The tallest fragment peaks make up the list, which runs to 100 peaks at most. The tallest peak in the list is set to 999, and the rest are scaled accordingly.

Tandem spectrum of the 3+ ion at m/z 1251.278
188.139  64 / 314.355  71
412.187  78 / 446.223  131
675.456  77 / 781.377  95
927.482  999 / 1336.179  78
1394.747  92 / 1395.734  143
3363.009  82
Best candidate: M[Oxidation]VLDRNPENYFAEVEQATFSPGTLVPGIDVSPDK, weak
Observed mass: 3750.812 Da
Annotation:
446.22,y4
927.48,y9
1394.75,y14

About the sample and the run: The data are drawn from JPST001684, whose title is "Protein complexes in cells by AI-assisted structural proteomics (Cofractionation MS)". Biological source: Bacillus subtilis subsp. subtilis str. 168. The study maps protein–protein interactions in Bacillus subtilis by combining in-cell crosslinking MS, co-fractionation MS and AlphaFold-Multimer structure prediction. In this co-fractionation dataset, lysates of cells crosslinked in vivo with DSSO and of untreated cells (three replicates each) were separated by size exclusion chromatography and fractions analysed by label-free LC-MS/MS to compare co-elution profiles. Protease: trypsin. Instrument used: Q Exactive.